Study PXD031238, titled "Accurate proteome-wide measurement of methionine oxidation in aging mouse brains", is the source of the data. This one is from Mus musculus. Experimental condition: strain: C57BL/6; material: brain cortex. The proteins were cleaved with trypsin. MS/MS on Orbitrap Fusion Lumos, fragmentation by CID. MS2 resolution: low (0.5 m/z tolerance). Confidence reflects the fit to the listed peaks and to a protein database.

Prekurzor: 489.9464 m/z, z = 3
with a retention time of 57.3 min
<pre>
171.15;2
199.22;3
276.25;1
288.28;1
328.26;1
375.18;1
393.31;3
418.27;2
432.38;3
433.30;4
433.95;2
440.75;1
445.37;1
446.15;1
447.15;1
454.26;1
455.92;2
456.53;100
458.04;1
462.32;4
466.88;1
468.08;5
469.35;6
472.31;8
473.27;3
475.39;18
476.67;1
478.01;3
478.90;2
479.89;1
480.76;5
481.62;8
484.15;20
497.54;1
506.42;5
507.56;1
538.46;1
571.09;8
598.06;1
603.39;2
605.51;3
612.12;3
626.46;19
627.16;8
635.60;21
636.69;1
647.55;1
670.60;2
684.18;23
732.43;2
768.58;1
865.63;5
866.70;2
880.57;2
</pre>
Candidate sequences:
#1 TPEFKPYVIFVK (high)
Modified residues: none | Formula: C74H110N14O17 | Monoisotopic mass: 1466.8173 Da | Error: +0.0 ppm | Matched intensity: 73% | Backbone bonds with an ion: 10 of 11 | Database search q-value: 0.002 | Protein: MAGUK p55 subfamily member 3 (Mpp3, O88910) | Position in protein: 493-504 | Species: Mus musculus | Measured neutral mass: 1466.817 Da | Order not fixed by the main ion series: V11-K12
Annotated peaks: {"199.22": "b2", "393.31": "y3", "432.38": "b7^2", "433.30": "y7^2", "456.53": "y11^3", "475.39": "b4", "484.15": "precursor-H2O^3", "506.42": "y4", "507.56": "y4+i", "571.09": "y9^2", "603.39": "b5", "605.51": "y5", "612.12": "b10^2", "626.46": "y10-H2O^2", "635.60": "y10^2", "684.18": "y11^2", "768.58": "y6", "865.63": "y7", "866.70": "y7+i"}